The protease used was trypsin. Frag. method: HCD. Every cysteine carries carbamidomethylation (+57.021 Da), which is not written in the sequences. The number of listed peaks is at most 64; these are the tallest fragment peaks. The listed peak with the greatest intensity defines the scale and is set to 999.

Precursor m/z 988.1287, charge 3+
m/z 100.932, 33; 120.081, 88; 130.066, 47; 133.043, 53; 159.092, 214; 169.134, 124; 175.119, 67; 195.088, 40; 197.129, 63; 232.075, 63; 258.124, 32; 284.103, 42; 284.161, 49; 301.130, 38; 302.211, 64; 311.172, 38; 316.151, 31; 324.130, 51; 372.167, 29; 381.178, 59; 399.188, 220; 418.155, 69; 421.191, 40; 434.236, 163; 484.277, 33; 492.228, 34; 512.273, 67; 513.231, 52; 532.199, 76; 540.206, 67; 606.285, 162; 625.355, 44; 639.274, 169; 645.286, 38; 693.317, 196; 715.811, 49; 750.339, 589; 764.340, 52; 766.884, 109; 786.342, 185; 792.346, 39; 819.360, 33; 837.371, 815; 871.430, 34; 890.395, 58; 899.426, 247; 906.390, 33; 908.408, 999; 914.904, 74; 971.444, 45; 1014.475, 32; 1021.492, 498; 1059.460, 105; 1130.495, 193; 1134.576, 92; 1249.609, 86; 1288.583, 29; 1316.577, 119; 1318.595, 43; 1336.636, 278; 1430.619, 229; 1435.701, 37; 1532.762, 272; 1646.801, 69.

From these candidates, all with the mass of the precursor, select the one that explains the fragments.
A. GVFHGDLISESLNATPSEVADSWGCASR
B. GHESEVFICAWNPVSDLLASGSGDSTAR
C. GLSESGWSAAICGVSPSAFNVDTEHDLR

B, sequence GHESEVFICAWNPVSDLLASGSGDSTAR. Match counts for b and y ions: 1 for A, 29 for B and 2 for C.

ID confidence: confident
Assignments:
120.081 imm(F)
133.043 imm(C(cam))
159.092 imm(W)
169.134 internal PV-28
175.119 y1
195.088 b2
197.129 internal PV
232.075 internal CA
258.124 internal AW
284.161 internal PVS
301.130 internal WN
311.172 internal NPV
316.151 internal SEV
324.130 b3
372.167 internal AWN
399.188 internal PVSD
418.155 internal CAW
421.191 internal FIC
434.236 y4
492.228 internal FICA
512.273 internal PVSDL
532.199 internal CAWN
540.206 b5
606.285 y6
625.355 internal PVSDLL
639.274 b6
693.317 y7
715.811 b12(2+)
750.339 y8
764.340 b13(2+)
766.884 y16(2+)
786.342 b7
819.360 y9-18
837.371 y9
871.430 a8
890.395 y10-18
899.426 b8
906.390 b16-17(2+)
908.408 y10
914.904 b16(2+)
971.444 b17(2+)
1021.492 y11
1059.460 b9
1130.495 b10
1134.576 y12
1249.609 y13
1288.583 a11
1316.577 b11
1336.636 y14
1430.619 b12
1435.701 y15
1532.762 y16
1646.801 y17